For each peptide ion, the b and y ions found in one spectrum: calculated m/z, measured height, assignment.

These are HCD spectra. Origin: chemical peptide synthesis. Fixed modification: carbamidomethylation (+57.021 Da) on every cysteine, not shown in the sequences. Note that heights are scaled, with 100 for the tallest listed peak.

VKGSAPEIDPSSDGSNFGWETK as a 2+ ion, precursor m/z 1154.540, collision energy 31
147.11 4 y1
228.17 7 b2
248.16 17 y2
285.19 2 b3
377.20 10 y3
443.26 33 b5
563.28 9 y4
620.30 19 y5
669.36 11 b7
706.31 2 y13++
767.37 14 y6
771.36 1 b16++
782.44 19 b8
844.89 1 b17++
873.40 2 b18++
881.42 6 y7
897.47 62 b9
933.41 15 y17++
966.44 2 b19++
968.45 6 y8
968.93 4 y18++
1025.47 31 y9
1030.96 2 b20++
1040.96 4 y20++
1105.01 8 y21++
1140.50 7 y10
1168.58 2 b12
1227.53 7 y11
1283.61 9 b13
1314.56 7 y12
1411.61 100 y13
1427.66 2 b15
1526.64 23 y14
1541.71 2 b16
1639.72 6 y15
1688.78 2 b17
1745.80 2 b18
1768.77 2 y16
1865.82 27 y17

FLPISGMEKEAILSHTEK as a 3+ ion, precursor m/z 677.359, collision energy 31
147.11 10 y1
261.16 16 b2
276.16 1 y2
358.21 1 b3
377.20 8 y3
414.23 1 y7++
514.26 8 y4
514.27 8 y9++
578.32 2 y10++
601.29 17 y5
602.31 4 b11++
708.36 2 y12++
714.38 18 y6
736.87 7 y13++
780.39 77 y14++
827.46 9 y7
836.93 20 y15++
877.96 5 b16++
885.46 100 y16++
898.50 10 y8
1027.54 9 y9
1155.64 2 y10
1284.68 4 y11

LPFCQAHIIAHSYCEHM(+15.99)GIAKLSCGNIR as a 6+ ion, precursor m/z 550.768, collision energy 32
175.12 43 y1
211.14 27 b2
310.15 8 y5++
402.25 6 y3
427.70 32 b7++
459.27 55 y4
474.26 17 y8++
484.24 17 b8++
509.78 26 y9++
594.83 50 y11++
619.30 89 y5
642.30 22 y16+++
668.35 48 y12++
671.31 26 y17+++
688.35 16 b12++
706.33 100 y6
717.00 17 y18+++
717.34 29 b6
740.68 14 y19+++
801.40 12 y14++
819.41 48 y7
854.40 11 b7
947.51 14 y8
1006.46 11 y17++
1018.55 15 y9

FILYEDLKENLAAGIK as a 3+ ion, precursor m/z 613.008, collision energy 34
147.11 45 y1
159.11 5 y3++
260.20 15 y2
261.16 74 b2
317.22 23 y3
374.24 8 b3
388.26 24 y4
459.29 19 y5
472.28 15 y9++
528.82 19 y10++
572.38 8 y6
586.34 23 y11++
650.86 33 y12++
686.42 17 y7
732.39 68 y13++
788.93 100 y14++
815.46 58 y8
845.47 11 y15++
943.56 42 y9
1056.64 16 y10
1171.67 17 y11
1300.71 18 y12
1463.77 5 y13

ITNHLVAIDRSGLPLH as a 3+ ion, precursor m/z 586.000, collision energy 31
156.08 100 y1
215.14 7 b2
269.16 4 y2
312.18 1 y6++
329.18 1 b3
366.21 15 y3
390.23 7 y7++
447.74 1 y8++
466.24 12 b4
479.30 1 y4
504.29 2 y9++
536.32 1 y5
539.80 9 y10++
579.32 11 b5
589.34 21 y11++
610.84 1 b11++
623.35 2 y6
639.35 8 b12++
645.88 21 y12++
678.39 5 b6
695.89 29 b13++
714.41 12 y13++
744.42 16 b14++
749.43 3 b7
771.43 11 y14++
779.45 1 y7
800.96 21 b15++
821.95 5 y15++
862.51 1 b8
894.48 2 y8
977.54 1 b9
1007.56 1 y9
1078.60 3 y10
1177.67 4 y11
1277.70 1 b12
1290.75 1 y12
1390.78 2 b13

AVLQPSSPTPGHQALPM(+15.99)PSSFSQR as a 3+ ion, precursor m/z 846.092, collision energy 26
171.11 11 b2
175.12 1 y1
284.20 10 b3
404.70 1 y7++
412.26 6 b4
526.75 11 y9++
537.28 2 y4
583.29 1 y10++
742.90 2 b15++
808.39 8 y7
828.40 10 y15++
878.93 1 y16++
927.45 9 y17++
970.97 5 y18++
1014.48 6 y19++
1052.48 14 y9
1063.01 100 y20++
1127.04 3 y21++
1165.57 1 y10
1183.58 2 y22++
1236.60 2 y11
1364.66 2 y12
1484.79 2 b15
1655.80 1 y15

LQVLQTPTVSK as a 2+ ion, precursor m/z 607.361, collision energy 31
147.11 13 y1
234.14 10 y2
242.15 100 b2
333.21 4 y3
341.22 34 b3
434.26 2 y4
454.30 1 b4
531.31 40 y5
632.36 25 y6
760.42 25 y7
873.50 45 y8
972.57 72 y9